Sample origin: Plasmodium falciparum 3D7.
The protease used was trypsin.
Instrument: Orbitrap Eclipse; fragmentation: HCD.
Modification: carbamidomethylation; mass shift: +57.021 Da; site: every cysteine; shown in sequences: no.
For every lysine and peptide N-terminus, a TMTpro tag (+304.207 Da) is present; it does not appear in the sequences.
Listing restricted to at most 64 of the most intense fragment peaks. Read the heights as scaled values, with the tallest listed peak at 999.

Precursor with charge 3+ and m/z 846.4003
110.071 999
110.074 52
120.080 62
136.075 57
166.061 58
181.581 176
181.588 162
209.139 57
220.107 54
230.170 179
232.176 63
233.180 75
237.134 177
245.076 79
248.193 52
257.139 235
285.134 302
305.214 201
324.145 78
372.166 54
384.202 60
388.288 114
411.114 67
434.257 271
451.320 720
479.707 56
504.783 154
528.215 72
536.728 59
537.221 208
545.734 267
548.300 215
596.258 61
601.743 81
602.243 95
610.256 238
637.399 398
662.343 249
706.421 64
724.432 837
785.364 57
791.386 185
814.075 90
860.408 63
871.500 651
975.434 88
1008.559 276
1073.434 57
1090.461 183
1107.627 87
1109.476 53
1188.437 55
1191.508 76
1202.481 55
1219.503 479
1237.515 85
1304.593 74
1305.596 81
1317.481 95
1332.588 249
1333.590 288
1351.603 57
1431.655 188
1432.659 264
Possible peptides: {"ENNES(ph)DDEIVHFSWK": 0.99}
Elemental formula: C96[13C]14H164N23[15N]4O39P
Monoisotopic mass: 2536.1768 Da
Mass error: +0.9 ppm
Intensity explained: 73%
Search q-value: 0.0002
Species: Plasmodium falciparum
Residues whose order the peaks leave open: S5-D7
Ion assignments: [(110.071, "imm. H"), (120.080, "imm. F"), (209.139, "internal VH-CO"), (237.134, "internal VH"), (245.076, "internal DE"), (257.139, "internal HF-CO"), (285.134, "internal HF"), (305.214, "whole tag"), (372.166, "internal HFS"), (384.202, "internal VHF"), (434.257, "b1"), (451.320, "y1"), (504.783, "y5^2+"), (548.300, "b2"), (637.399, "y2"), (662.343, "b3"), (706.421, "y3-H2O"), (724.432, "y3"), (791.386, "b4"), (860.408, "b5-H3PO4"), (871.500, "y4"), (975.434, "b6-H3PO4"), (1008.559, "y5"), (1090.461, "b7-H3PO4"), (1107.627, "y6"), (1188.437, "b7"), (1219.503, "b8-H3PO4"), (1317.481, "b8"), (1332.588, "b9-H3PO4"), (1333.590, "b9-H3PO4 isotope"), (1431.655, "b10-H3PO4"), (1432.659, "b10-H3PO4 isotope")]